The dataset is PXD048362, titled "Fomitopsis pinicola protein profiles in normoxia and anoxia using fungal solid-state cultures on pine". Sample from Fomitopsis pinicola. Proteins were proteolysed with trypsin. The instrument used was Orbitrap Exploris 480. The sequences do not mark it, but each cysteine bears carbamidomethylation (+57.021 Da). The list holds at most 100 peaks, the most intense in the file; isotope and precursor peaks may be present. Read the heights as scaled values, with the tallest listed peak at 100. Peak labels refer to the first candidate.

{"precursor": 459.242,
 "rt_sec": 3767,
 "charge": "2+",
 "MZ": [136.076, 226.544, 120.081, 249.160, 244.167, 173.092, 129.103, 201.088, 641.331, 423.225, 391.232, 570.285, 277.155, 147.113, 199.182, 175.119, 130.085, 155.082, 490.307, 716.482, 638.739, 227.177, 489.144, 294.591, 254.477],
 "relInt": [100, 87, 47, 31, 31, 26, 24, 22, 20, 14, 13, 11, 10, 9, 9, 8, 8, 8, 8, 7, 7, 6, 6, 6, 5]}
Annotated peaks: 147.113 is y1, 423.225 is y3, 641.331 is y5, 277.155 is b2, 129.103 is y1-H2O, 130.085 is y1-NH3, 249.160 is a2, 120.081 is Imm-F, 136.076 is Imm-Y
Proposed peptide: YLAFFEK [strong]
Elemental formula: C47H64N8O11 | Monoisotopic mass: 916.4695 Da | Intensity explained: 50% | From protein: GST N-terminal domain-containing protein (FOMPIDRAFT_1142855, S8EEE3) | Location: 249-255